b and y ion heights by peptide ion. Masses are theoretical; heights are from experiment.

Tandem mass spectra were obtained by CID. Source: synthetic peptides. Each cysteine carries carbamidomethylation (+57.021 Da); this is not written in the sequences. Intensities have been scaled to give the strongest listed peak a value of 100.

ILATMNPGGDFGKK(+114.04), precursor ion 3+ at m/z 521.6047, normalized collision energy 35
227.18 / 9 b2
261.16 / 1 y1
297.17 / 1 y4++
298.21 / 2 b3
399.26 / 3 b4
446.27 / 5 y3
460.24 / 10 y8++
582.78 / 4 y10++
593.34 / 4 y4
633.30 / 6 y11++
644.34 / 2 b6
668.82 / 100 y12++
708.37 / 2 y5
725.36 / 12 y13++
765.39 / 2 y6
919.46 / 1 y8
970.47 / 1 b10

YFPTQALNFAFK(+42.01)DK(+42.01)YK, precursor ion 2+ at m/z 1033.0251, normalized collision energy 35
480.28 / 4 y3
595.31 / 8 y4
637.30 / 1 b5
708.34 / 3 b6
765.41 / 10 y5
778.91 / 2 y12++
821.42 / 4 b7
878.44 / 100 b14++
912.48 / 16 y6
935.46 / 2 b8
951.49 / 4 y15++
983.52 / 18 y7
1082.53 / 3 b9
1130.59 / 13 y8
1153.57 / 4 b10
1244.63 / 23 y9
1300.64 / 3 b11
1357.72 / 13 y10
1428.75 / 13 y11
1470.74 / 4 b12
1556.81 / 3 y12
1585.77 / 2 b13
1657.86 / 1 y13
1754.91 / 3 y14
1755.87 / 2 b14
1918.94 / 1 b15

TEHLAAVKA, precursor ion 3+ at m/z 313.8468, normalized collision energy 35
109.58 / 3 y2++
159.11 / 6 y3++
194.63 / 12 y4++
218.15 / 15 y2
230.15 / 9 y5++
231.10 / 9 b2
241.12 / 6 b4++
276.64 / 44 b5++
286.69 / 24 y6++
317.22 / 6 y3
355.22 / 47 y7++
368.16 / 38 b3
388.26 / 100 y4
419.74 / 97 y8++
425.74 / 3 b8++
459.29 / 24 y5
481.24 / 6 b4
552.28 / 3 b5
572.38 / 3 y6

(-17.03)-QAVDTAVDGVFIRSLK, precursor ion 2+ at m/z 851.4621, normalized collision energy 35
282.14 / 2 b3
347.23 / 1 y3
397.17 / 2 b4
460.29 / 7 y8++
498.22 / 18 b5
503.33 / 7 y4
517.80 / 4 y9++
567.34 / 5 y10++
569.26 / 17 b6
602.86 / 2 y11++
616.41 / 5 y5
653.38 / 50 y12++
668.33 / 12 b7
710.89 / 6 y13++
721.87 / 2 b14++
760.43 / 3 y14++
763.48 / 12 y6
778.41 / 2 b15++
783.35 / 2 b8
795.95 / 2 y15++
862.55 / 2 y7
919.57 / 100 y8
939.44 / 1 b10
1034.60 / 64 y9
1086.51 / 1 b11
1133.67 / 15 y10
1199.59 / 1 b12
1204.70 / 5 y11
1355.70 / 2 b13
1442.73 / 3 b14
1555.81 / 6 b15

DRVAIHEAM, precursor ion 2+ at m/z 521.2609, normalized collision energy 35
221.10 / 2 y2
346.70 / 22 b6++
350.14 / 2 y3
411.22 / 82 b7++
442.24 / 3 b4
446.74 / 100 b8++
463.75 / 19 y8++
487.20 / 10 y4
555.32 / 17 b5
600.28 / 1 y5
692.38 / 20 b6
821.43 / 3 b7
892.46 / 1 b8

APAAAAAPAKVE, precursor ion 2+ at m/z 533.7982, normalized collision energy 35
169.10 / 6 b2
240.13 / 19 b3
247.13 / 13 y2
311.17 / 29 b4
375.22 / 10 y3
378.72 / 3 y8++
382.21 / 46 b5
410.74 / 10 b10++
446.26 / 14 y4
449.75 / 2 y10++
453.25 / 59 b6
460.27 / 29 b11++
498.28 / 11 y11++
524.28 / 46 b7
543.31 / 100 y5
614.35 / 74 y6
621.34 / 3 b8
685.39 / 75 y7
692.37 / 12 b9
756.43 / 41 y8
820.47 / 32 b10
827.46 / 23 y9
898.50 / 12 y10
919.54 / 33 b11

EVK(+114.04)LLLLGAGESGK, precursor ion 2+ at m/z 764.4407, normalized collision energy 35
291.17 / 7 y3
420.21 / 4 y4
471.26 / 14 b3
477.23 / 18 y5
548.27 / 15 y6
584.34 / 5 b4
605.29 / 100 y7
650.39 / 49 y12++
697.42 / 7 b5
699.92 / 6 y13++
718.37 / 49 y8
810.51 / 8 b6
831.46 / 51 y9
923.59 / 23 b7
944.54 / 43 y10
980.61 / 5 b8
1051.65 / 7 b9
1057.63 / 37 y11
1108.67 / 2 b10
1237.72 / 4 b11
1299.76 / 2 y12
1324.75 / 1 b12

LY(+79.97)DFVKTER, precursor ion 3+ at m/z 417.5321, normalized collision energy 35
175.12 / 7 y1
203.11 / 1 y3++
267.16 / 8 y4++
304.16 / 5 y2
316.69 / 2 y5++
357.12 / 9 b2
390.22 / 43 y6++
405.21 / 44 y3
447.74 / 31 y7++
472.15 / 21 b3
474.22 / 1 b7++
533.30 / 20 y4
538.74 / 2 b8++
569.25 / 100 y8++
619.22 / 14 b4
632.37 / 2 y5
718.28 / 5 b5

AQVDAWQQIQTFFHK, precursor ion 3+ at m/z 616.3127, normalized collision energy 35
200.10 / 5 b2
299.17 / 2 b3
588.81 / 2 y9++
681.85 / 3 y10++
717.37 / 5 y11++
774.88 / 25 y12++
824.42 / 100 y13++

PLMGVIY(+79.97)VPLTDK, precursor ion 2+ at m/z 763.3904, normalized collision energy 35
262.14 / 1 y2
342.18 / 6 b3
363.19 / 9 y3
399.21 / 11 b4
458.21 / 1 y7++
476.27 / 3 y4
498.27 / 36 b5
514.76 / 6 y8++
573.32 / 34 y5
592.80 / 4 y10++
611.36 / 25 b6
658.32 / 28 y11++
672.39 / 13 y6
714.86 / 10 y12++
854.39 / 13 b7
915.42 / 52 y7
953.46 / 24 b8
1028.51 / 100 y8
1127.57 / 14 y9
1163.59 / 11 b10
1184.60 / 31 y10
1264.64 / 4 b11
1315.64 / 18 y11
1379.67 / 6 b12

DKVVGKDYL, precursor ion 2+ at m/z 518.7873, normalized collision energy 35
244.13 / 18 b2
269.65 / 1 y4++
295.17 / 10 y2
298.16 / 3 y5++
343.20 / 35 b3
347.69 / 3 y6++
371.71 / 4 b7++
397.23 / 5 y7++
410.19 / 4 y3
442.27 / 35 b4
453.24 / 43 b8++
461.27 / 75 y8++
499.29 / 24 b5
538.29 / 4 y4
595.31 / 51 y5
627.38 / 47 b6
694.38 / 100 y6
742.41 / 11 b7
793.45 / 73 y7
905.47 / 8 b8